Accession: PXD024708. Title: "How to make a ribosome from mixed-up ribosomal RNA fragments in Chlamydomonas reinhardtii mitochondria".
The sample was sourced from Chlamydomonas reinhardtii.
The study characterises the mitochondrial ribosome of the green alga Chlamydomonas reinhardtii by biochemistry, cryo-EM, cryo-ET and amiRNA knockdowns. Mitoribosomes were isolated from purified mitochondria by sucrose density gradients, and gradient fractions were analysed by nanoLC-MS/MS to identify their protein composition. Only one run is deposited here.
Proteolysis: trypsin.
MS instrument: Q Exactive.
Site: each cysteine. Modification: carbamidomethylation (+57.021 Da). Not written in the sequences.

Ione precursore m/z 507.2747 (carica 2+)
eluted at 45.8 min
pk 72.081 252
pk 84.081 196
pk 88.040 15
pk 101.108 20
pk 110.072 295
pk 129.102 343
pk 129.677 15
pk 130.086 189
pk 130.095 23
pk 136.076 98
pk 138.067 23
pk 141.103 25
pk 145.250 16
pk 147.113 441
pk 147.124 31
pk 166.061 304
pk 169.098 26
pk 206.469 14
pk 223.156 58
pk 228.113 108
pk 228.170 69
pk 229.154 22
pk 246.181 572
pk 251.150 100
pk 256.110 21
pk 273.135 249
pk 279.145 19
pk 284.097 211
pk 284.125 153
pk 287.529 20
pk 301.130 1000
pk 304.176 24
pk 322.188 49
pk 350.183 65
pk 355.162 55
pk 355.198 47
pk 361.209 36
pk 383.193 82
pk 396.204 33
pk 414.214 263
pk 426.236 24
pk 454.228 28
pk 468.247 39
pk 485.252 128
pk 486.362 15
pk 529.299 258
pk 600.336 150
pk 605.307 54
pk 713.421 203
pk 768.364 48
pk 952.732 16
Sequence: YHLAPADVK
Confidence: 0.99
Could also be: n/a
Explained intensity: 83%
Source protein: Uncharacterized protein (CHLRE_07g348850v5, A0A2K3DL58)
Residues: 181-189
Taxon: Chlamydomonas reinhardtii
Precursor neutral mass: 1012.535 Da
Order not fixed by the main ion series: Y1-H2, P5-A6
Labelled peaks: imm V at 72.081; imm K-NH3 at 84.081; imm D at 88.040; imm K at 101.108; imm H at 110.072; y1-H2O+ at 129.102; y1-NH3+ at 130.086; imm Y at 136.076; int. AP-CO at 141.103; y1+ at 147.113; int. AP at 169.098; int. HL-CO at 223.156; y2-H2O+ at 228.170; y2-NH3+ at 229.154; y2+ at 246.181; int. HL at 251.150; a2+ at 273.135; int. PAD at 284.125; b2+ at 301.130; int. HLA at 322.188; int. APAD at 355.162; y3+ at 361.209; int. PADV at 383.193; b3-H2O+ at 396.204; b3+ at 414.214; b4+ at 485.252; y5+ at 529.299; y6+ at 600.336; y7+ at 713.421; b7+ at 768.364